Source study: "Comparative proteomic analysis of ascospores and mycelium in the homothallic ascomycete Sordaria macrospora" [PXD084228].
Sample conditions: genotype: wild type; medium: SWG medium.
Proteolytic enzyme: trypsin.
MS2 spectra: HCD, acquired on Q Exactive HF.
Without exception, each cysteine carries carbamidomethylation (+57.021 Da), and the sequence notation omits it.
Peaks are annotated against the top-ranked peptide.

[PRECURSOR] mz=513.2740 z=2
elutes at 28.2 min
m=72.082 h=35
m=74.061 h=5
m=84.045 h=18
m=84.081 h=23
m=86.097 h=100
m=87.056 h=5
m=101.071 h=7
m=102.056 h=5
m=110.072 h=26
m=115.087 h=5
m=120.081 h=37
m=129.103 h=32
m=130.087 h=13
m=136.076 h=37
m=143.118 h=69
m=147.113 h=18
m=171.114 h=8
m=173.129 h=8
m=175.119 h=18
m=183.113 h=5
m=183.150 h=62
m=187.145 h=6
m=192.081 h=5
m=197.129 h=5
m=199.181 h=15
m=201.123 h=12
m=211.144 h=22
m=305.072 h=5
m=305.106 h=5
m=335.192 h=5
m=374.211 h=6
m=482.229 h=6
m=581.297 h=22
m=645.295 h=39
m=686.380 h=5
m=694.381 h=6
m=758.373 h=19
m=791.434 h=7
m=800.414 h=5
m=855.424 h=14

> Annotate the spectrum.
86.097 is L/I immonium, 143.118 is a(2), 183.150 is internal LP-28, 645.295 is y(5), 136.076 is Y immonium, 129.103 is y(1)-18, 84.081 is K-17 immonium, 581.297 is y(5)-64, 211.144 is internal LP, 758.373 is y(6), 147.113 is y(1), 855.424 is y(7), 130.087 is y(1)-17, 171.114 is b(2), 791.434 is y(7)-64, 694.381 is y(6)-64, 374.211 is internal PLY, 482.229 is y(4), 335.192 is y(3), 74.061 is T immonium

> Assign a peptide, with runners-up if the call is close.
GLPLYM[Oxidation]STK (secure, 99%)